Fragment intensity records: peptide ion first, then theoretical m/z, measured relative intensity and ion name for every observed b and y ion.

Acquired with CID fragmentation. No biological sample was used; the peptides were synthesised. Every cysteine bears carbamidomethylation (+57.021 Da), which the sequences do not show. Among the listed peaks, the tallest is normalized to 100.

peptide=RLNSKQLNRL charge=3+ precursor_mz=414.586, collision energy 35
132.102	2	y1
201.627	1	y3^2+
236.137	1	b4^2+
258.169	1	y4^2+
270.192	6	b2
288.203	5	y2
300.185	5	b5^2+
322.198	12	y5^2+
364.214	26	b6^2+
384.235	24	b3
386.245	6	y6^2+
402.246	36	y3
420.756	3	b7^2+
429.761	1	y7^2+
471.267	40	b4
477.778	1	b8^2+
486.783	3	y8^2+
515.330	100	y4
543.325	2	y9^2+
555.828	1	b9^2+
599.362	80	b5
643.389	77	y5
727.421	1	b6
771.484	1	y6
840.505	1	b7
858.516	1	y7
954.548	1	b8
972.559	1	y8

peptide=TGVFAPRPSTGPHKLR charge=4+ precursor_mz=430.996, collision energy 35
159.076	3	b2
175.119	1	y1
185.124	1	y4^3+
208.653	1	y3^2+
217.475	1	y5^3+
258.145	4	b3
277.182	1	y4^2+
288.203	1	y2
325.708	1	y5^2+
331.526	1	y9^3+
354.219	1	y6^2+
365.206	1	b7^2+
383.560	1	y10^3+
405.213	1	b4
413.732	1	b8^2+
415.911	7	y11^3+
416.298	7	y3
435.895	1	b13^3+
439.590	11	y12^3+
448.259	1	y8^2+
476.250	1	b5
478.593	1	b14^3+
488.613	100	y13^3+
496.785	1	y9^2+
521.635	48	y14^3+
536.283	1	b11^2+
540.642	30	y15^3+
553.357	1	y4
573.303	1	b6
574.836	1	y10^2+
584.809	1	b12^2+
623.362	2	y11^2+
650.410	1	y5
653.339	1	b13^2+
658.881	1	y12^2+
707.431	1	y6
732.415	1	y13^2+
895.511	1	y8
913.489	1	b9
992.564	1	y9
1071.558	1	b11

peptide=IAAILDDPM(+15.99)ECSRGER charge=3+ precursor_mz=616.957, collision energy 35
175.119	1	y1
181.095	1	y3^2+
185.128	4	b2
256.166	10	b3
259.146	1	y4^2+
302.662	1	y5^2+
304.162	1	y2
361.183	1	y3
369.250	11	b4
382.677	1	y6^2+
447.198	1	y7^2+
482.334	6	b5
517.284	1	y4
520.716	1	y8^2+
569.242	12	y9^2+
597.361	3	b6
626.756	8	y10^2+
684.269	52	y11^2+
712.388	2	b7
740.811	100	y12^2+
764.347	1	y6
773.355	1	b14^2+
797.353	33	y13^2+
809.440	1	b8
832.872	96	y14^2+
837.877	1	b15^2+
868.391	10	y15^2+
893.389	1	y7
956.476	1	b9
1040.425	1	y8
1085.518	1	b10
1137.478	1	y9
1332.581	1	b12

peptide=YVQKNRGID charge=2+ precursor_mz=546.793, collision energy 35
247.129	2	y2
263.139	54	b2
304.150	2	y3
317.171	1	b5^2+
351.698	2	y6^2+
391.198	35	b3
395.222	15	b6^2+
415.728	76	y7^2+
423.733	10	b7^2+
460.251	20	y4
465.262	63	y8^2+
480.275	99	b8^2+
519.293	4	b4
574.294	97	y5
633.336	5	b5
702.389	100	y6
789.437	7	b6
830.448	93	y7
846.458	3	b7
929.516	2	y8
959.542	1	b8

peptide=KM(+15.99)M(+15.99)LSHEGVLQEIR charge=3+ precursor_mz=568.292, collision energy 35
175.119	6	y1
209.126	1	y3^2+
212.090	2	b3^2+
273.156	1	y4^2+
276.138	2	b2
288.203	72	y2
312.148	1	b5^2+
329.698	5	y5^2+
379.232	1	y6^2+
380.678	23	b6^2+
417.246	20	y3
423.173	4	b3
445.199	69	b7^2+
472.264	13	y8^2+
473.710	35	b8^2+
536.257	7	b4
545.304	62	y4
579.786	14	b10^2+
584.309	5	y10^2+
623.289	10	b5
640.852	4	y11^2+
643.815	20	b11^2+
658.388	100	y5
708.336	95	b12^2+
714.369	16	y12^2+
757.457	28	y6
760.348	17	b6
764.879	11	b13^2+
787.887	85	y13^2+
814.478	94	y7
889.391	2	b7
943.521	36	y8
946.412	1	b8
1045.480	3	b9
1080.580	1	y9
1158.565	1	b10
1167.612	1	y10
1280.696	1	y11
1427.731	1	y12

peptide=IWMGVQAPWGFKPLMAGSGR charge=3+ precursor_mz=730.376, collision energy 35
232.140	1	y2
300.171	13	b2
319.172	1	y3
346.181	1	y7^2+
376.194	1	y4
394.708	1	y8^2+
431.211	3	b3
447.231	1	y5
458.755	2	y9^2+
488.233	3	b4
532.289	1	y10^2+
578.271	2	y6
587.301	6	b5
653.840	3	y12^2+
691.356	3	y7
701.360	2	b12^2+
702.366	27	y13^2+
715.360	11	b6
737.885	9	y14^2+
749.887	1	b13^2+
786.397	5	b7
788.408	6	y8
801.914	31	y15^2+
806.429	1	b14^2+
871.949	1	b15^2+
879.959	45	y17^2+
883.449	2	b8
907.468	1	b16^2+
916.503	1	y9
935.978	1	b17^2+
945.479	100	y18^2+
979.494	1	b18^2+
1008.005	1	b19^2+
1038.519	4	y19^2+
1069.529	1	b9
1120.593	1	y11
1126.550	1	b10
1273.619	1	b11
1306.672	1	y12
1401.714	1	b12
1403.725	1	y13
1498.766	1	b13

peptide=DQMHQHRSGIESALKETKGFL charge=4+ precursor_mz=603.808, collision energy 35
244.093	17	b2
256.600	1	b4^2+
279.170	5	y2
283.171	1	y5^2+
311.808	1	b7^3+
312.524	1	y8^3+
320.629	1	b5^2+
336.192	2	y3
336.203	2	y9^3+
347.692	2	y6^2+
365.213	1	y10^3+
375.133	5	b3
389.158	4	b6^2+
397.521	4	b10^3+
408.227	2	y11^3+
411.740	15	y7^2+
440.535	2	b11^3+
464.287	18	y4
467.209	11	b7^2+
493.225	5	b13^3+
510.725	15	b8^2+
512.192	20	b4
539.236	36	b9^2+
545.974	33	y15^3+
547.316	36	y10^2+
565.334	38	y5
573.618	9	b15^3+
595.778	1	b10^2+
611.838	10	y11^2+
616.632	7	b16^3+
634.346	20	y17^3+
640.251	15	b5
668.380	15	y12^2+
694.377	73	y6
696.890	19	y13^2+
703.815	21	b12^2+
712.020	24	b19^3+
739.334	100	b13^2+
740.406	38	y14^2+
761.043	41	b20^3+
766.399	4	y20^3+
777.310	9	b6
795.876	99	b14^2+
818.457	3	y15^2+
822.472	35	y7
859.923	6	b15^2+
886.986	5	y16^2+
924.445	3	b16^2+
933.411	3	b7
935.556	6	y8
951.016	3	y17^2+
974.968	2	b17^2+
1006.593	1	y9
1019.545	3	y18^2+
1020.443	1	b8
1039.016	1	b18^2+
1077.464	2	b9
1093.625	2	y10
1141.061	1	b20^2+
1190.548	1	b10
1222.668	1	y11
1319.591	1	b11
1335.752	1	y12
1392.773	1	y13
1406.623	1	b12
1477.660	1	b13
1479.805	1	y14
1590.744	1	b14